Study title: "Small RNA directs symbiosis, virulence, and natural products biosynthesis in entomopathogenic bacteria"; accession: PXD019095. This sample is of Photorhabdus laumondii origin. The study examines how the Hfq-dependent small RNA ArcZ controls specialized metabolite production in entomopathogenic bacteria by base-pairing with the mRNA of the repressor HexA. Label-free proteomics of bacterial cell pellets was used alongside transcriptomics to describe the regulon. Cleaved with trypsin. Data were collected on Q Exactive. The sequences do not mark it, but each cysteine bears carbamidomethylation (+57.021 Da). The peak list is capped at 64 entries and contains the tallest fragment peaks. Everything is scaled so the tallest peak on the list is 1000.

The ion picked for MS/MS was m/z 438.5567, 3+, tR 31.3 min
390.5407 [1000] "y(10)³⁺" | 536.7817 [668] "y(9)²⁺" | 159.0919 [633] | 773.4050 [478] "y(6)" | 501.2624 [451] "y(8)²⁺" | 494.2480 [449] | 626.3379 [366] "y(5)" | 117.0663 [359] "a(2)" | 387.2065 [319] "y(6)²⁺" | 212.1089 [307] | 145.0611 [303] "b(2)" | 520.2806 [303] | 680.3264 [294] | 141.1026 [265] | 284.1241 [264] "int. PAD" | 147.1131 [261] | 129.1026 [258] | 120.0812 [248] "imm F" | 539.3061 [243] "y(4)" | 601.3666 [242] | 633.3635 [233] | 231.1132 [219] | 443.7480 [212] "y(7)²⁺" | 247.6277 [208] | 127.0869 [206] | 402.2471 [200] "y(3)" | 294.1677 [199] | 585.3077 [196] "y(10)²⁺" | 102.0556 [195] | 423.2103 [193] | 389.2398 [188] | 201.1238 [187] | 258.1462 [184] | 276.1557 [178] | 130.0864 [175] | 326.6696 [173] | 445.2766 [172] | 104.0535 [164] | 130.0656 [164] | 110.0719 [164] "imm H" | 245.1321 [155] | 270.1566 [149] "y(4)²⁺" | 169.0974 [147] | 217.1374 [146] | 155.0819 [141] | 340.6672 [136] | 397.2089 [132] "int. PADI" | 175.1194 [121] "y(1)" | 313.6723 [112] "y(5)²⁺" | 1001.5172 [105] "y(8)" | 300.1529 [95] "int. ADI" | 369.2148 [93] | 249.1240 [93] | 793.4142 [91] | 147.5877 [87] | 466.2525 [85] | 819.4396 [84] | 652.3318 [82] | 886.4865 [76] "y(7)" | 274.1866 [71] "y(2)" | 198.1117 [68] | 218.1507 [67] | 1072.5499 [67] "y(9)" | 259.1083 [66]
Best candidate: SGPADIFSHQVR
Chance of being right: 99%
Mods: none
Calculated mass: 1312.6524 Da
Share of listed intensity explained: 46%
Protein match: Stringent starvation protein A (sspA, A0A6L9JJN5)
Protein's organism: Photorhabdus laumondii
Neutral mass: 1312.648 Da
Specificity: one end was not made by the enzyme